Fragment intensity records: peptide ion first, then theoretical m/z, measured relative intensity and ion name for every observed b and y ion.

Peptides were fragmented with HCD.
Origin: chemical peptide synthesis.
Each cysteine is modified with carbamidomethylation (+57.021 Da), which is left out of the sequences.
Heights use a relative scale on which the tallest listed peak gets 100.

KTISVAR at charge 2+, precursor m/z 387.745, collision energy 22
```text
175.119 [4.3] [y1]
230.150 [6.6] [b2]
246.156 [2.3] [y2]
273.174 [0.7] [y5^2]
343.234 [2.4] [b3]
345.224 [4.5] [y3]
432.257 [26.0] [y4]
529.334 [0.8] [b5]
545.341 [55.1] [y5]
646.388 [100.0] [y6]
```

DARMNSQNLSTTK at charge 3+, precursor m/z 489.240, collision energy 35
```text
147.113 [79.3] [y1]
175.108 [3.2] [y3^2]
187.071 [24.2] [b2]
248.160 [44.6] [y2]
275.166 [3.0] [y5^2]
294.632 [7.2] [b5^2]
338.148 [33.0] [b6^2]
343.172 [31.0] [b3]
349.208 [37.5] [y3]
402.177 [6.2] [b7^2]
436.240 [100.0] [y4]
459.198 [3.3] [b8^2]
474.213 [22.0] [b4]
549.324 [47.0] [y5]
588.256 [71.1] [b5]
640.325 [6.0] [y11^2]
663.367 [68.8] [y6]
675.288 [28.1] [b6]
791.426 [5.1] [y7]
803.346 [19.4] [b7]
917.389 [19.1] [b8]
```

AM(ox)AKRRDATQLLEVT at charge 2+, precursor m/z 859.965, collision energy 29
```text
120.066 [5.7] [y1]
219.080 [4.5] [b2]
219.134 [7.6] [y2]
423.224 [6.1] [b7^2]
509.267 [5.0] [b9^2]
573.296 [5.5] [b10^2]
573.312 [5.5] [y10^2]
574.313 [6.3] [b5]
629.838 [8.7] [b11^2]
651.362 [5.1] [y11^2]
686.380 [16.0] [b12^2]
730.414 [5.1] [b6]
750.901 [100.0] [b13^2]
800.435 [55.6] [b14^2]
845.441 [13.1] [b7]
1145.616 [6.8] [y10]
```